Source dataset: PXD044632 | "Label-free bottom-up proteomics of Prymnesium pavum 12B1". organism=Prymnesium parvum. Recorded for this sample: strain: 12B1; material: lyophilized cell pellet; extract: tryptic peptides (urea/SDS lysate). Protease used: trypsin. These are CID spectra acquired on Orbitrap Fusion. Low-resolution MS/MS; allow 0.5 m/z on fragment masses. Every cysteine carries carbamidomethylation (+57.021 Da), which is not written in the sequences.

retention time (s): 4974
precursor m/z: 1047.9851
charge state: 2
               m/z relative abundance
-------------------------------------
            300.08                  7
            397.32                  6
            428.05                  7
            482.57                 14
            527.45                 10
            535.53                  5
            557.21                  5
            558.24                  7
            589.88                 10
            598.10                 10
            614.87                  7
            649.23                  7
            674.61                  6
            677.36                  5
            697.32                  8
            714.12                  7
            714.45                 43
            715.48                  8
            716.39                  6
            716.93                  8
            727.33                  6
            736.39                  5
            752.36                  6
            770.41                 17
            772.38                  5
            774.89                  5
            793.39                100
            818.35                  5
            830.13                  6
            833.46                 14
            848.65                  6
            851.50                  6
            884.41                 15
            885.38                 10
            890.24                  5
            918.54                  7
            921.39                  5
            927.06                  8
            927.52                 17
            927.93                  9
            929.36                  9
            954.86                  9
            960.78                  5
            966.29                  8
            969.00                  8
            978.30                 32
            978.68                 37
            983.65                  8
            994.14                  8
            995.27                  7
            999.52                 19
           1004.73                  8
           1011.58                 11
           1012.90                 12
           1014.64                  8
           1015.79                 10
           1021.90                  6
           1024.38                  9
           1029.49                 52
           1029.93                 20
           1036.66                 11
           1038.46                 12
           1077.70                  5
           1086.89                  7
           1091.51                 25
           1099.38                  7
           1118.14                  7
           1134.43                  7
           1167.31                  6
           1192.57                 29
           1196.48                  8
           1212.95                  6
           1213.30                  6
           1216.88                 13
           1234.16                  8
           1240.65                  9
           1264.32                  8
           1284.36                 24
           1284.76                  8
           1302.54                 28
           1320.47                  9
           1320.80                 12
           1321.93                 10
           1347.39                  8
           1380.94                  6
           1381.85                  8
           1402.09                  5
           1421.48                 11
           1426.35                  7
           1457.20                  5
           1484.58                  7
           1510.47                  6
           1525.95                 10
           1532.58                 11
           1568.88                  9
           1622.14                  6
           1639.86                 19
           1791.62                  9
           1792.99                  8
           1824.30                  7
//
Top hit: SPDGVAFTQTLGQPNYDER (95%)
Mods: none
Share of listed intensity explained: 28%
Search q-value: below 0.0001
From protein: ceramidase (AB1Y20_011492, A0AB34IHK8)
Measured neutral mass: 2093.956 Da
Annotated peaks: 793.39 is y6 | 978.68 is y8 | 1192.57 is y10 | 1302.54 is b13 or y11-H2O | 1091.51 is y9 | 1639.86 is y14 | 1320.80 is y11 | 1421.48 is y12 | 527.45 is b6 | 1321.93 is y11 iso1 | 1568.88 is y13 | 1791.62 is b17 | 1284.76 is b13-H2O | 300.08 is b3 | 921.39 is y7